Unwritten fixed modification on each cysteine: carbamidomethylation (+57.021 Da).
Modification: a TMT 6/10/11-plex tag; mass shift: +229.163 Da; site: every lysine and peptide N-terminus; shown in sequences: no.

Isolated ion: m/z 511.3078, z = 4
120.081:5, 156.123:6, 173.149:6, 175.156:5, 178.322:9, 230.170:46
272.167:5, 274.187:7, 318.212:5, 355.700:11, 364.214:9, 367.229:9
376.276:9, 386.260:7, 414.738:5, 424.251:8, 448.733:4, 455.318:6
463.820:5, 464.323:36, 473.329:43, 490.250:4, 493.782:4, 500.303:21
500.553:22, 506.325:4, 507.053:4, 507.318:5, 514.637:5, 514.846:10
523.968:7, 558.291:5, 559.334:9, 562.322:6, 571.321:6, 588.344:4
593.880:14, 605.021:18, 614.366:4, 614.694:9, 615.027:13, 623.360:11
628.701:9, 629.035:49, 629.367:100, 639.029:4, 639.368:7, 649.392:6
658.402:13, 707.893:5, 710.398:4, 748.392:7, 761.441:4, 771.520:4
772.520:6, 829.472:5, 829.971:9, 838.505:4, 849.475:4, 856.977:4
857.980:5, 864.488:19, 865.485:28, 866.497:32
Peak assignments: 230.17 -> tag ion, 473.33 -> y2, 464.32 -> y4(2+), 593.88 -> y7(2+), 658.40 -> y8(2+), 355.70 -> b4-NH3(2+), 514.85 -> y5(2+), 364.21 -> b4(2+), 559.33 -> y11(3+), 367.23 -> b1, 376.28 -> y1, 424.25 -> b2, 523.97 -> b10(3+), 571.32 -> b3, 455.32 -> y2-H2O, 649.39 -> y8-H2O(2+), 558.29 -> b8(2+), 120.08 -> imm. F, 507.05 -> precursor-NH3(4+), 448.73 -> b6-NH3(2+), 710.40 -> b4-NH3, 838.51 -> y11(2+)
Suggested sequence: HGFREGTTPKPK 0.99
Mods: only the fixed ones; Monoisotopic mass: 2041.2041 Da; Precursor error: -1.0 ppm; Matched intensity: 35%; Bonds covered: 9 of 11; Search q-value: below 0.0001; Taxon: Homo sapiens; Order not shown by the fragments: G6-T7, P9-K10

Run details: Biological source: Homo sapiens. Digestion of the proteins employed trypsin. Which instrument and fragmentation? Orbitrap Fusion Lumos and HCD.